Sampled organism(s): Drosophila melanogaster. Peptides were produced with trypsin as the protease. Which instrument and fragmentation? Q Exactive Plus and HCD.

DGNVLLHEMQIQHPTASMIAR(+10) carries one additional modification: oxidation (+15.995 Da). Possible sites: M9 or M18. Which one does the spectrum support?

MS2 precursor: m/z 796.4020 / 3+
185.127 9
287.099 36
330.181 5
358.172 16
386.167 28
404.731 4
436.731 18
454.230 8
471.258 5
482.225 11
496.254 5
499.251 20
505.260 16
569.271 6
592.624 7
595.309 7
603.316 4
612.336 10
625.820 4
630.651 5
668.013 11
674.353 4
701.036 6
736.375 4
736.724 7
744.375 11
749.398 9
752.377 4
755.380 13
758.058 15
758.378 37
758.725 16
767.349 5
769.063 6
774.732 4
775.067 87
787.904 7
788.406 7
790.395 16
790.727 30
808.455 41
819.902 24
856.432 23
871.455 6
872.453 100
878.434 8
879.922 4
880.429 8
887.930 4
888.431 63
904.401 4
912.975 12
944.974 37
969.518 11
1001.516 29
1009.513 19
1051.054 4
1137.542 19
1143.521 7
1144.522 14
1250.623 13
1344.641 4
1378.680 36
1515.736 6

The modification is located at M18, i.e. DGNVLLHEMQIQHPTASM(ox)IAR(+10). Checked against b13(2+) at 758.378, y8 at 872.453 and b12 at 1378.680: M18 fits, no fit for M9.

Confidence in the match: 0.99
What each peak is:
- y1, 185.127
- y5, 603.316
- y6, 674.353
- y8, 872.453
- y8(2+), 436.731
- y9, 1009.513
- y9(2+), 505.260
- y13(2+), 755.380
- y14(2+), 819.902
- y15(2+), 888.431
- y16(2+), 944.974
- y17(2+), 1001.516
- y18(2+), 1051.054
- y18(3+), 701.036
- y20(3+), 758.058
- b3, 287.099
- b4, 386.167
- b5, 499.251
- b6, 612.336
- b7, 749.398
- b8, 878.434
- b10, 1137.542
- b10(2+), 569.271
- b11, 1250.623
- b11(2+), 625.820
- b12, 1378.680
- b13, 1515.736
- b13(2+), 758.378
- y8-64, 808.455
- y8-64(2+), 404.731
- y9-18(2+), 496.254
- y14-64(2+), 787.904
- y15-64(2+), 856.432
- y15-17(2+), 879.922
- y16-64(2+), 912.975
- y17-64(2+), 969.518
- b5-17, 482.225
- b6-17, 595.309
- a4, 358.172
- a5, 471.258
- precursor-64(3+), 775.067
- precursor-18(3+), 790.395
- precursor-17(3+), 790.727
- y14-64(2+) isotope, 788.406
- y15-17(2+) isotope, 880.429